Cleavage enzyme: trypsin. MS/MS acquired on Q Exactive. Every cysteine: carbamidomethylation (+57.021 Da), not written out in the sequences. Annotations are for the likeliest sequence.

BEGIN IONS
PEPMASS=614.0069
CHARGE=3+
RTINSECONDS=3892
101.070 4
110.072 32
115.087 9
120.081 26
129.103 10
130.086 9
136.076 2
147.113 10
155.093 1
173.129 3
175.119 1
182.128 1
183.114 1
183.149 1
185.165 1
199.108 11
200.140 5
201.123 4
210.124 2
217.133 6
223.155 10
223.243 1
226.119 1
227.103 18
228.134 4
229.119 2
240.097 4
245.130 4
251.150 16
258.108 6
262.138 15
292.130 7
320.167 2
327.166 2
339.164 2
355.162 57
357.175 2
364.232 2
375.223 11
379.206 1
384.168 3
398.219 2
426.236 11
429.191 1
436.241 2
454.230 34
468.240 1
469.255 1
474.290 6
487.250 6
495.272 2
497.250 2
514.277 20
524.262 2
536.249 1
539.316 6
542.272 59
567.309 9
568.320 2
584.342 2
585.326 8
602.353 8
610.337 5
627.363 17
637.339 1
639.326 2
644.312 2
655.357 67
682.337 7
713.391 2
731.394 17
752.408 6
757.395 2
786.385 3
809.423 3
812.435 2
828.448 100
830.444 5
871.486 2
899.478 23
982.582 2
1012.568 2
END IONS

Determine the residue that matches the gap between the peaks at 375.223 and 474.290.
The match is valine (V): gap 99.067, residue mass 99.068.

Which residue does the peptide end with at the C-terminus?
Lysine, i.e. K.

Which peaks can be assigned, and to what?
147.113 [y1 +K], 262.138 [y2 +D], 375.223 [y3 +I], 474.290 [y4 +V], 602.353 [y5 +Q], 731.394 [y6 +E], 828.448 [y7 +P], 292.130 [b3 +SGF], 542.272 [b5 +IH], 655.357 [b6 +I], 752.408 [b7 +P], 899.478 [b8 +F], 1012.568 [b9 +L], 129.103 [y1-H2O], 130.086 [y1-NH3], 584.342 [y5-H2O], 585.326 [y5-NH3], 713.391 [y6-H2O], 524.262 [b5-H2O], 637.339 [b6-H2O], 514.277 [a5], 627.363 [a6], 871.486 [a8], 199.108 [internal-PE-CO], 200.140 [internal-QV-CO], 201.123 [internal-ID-CO], 217.133 [internal-PF-CO], 223.155 [internal-IH-CO], 227.103 [internal-PE], 228.134 [internal-QV], 229.119 [internal-ID], 240.097 [internal-EQ-H2O], 245.130 [internal-PF], 251.150 [internal-IH], 258.108 [internal-EQ], 339.164 [internal-EQV-H2O], 355.162 [internal-PEQ], 357.175 [internal-EQV], 364.232 [internal-IHI], 398.219 [internal-FIH], 454.230 [internal-PEQV], 495.272 [internal-HIPF], 682.337 [internal-PEQVID], 101.070 [immonium Q], 110.072 [immonium H], 120.081 [immonium F]

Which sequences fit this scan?
SGFIHIPFLPEQVIDK
Conf.: confident, 99%

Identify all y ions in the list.
y1, y2, y3, y4, y5, y6 and y7.

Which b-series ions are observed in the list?
b3, b5, b6, b7, b8 and b9.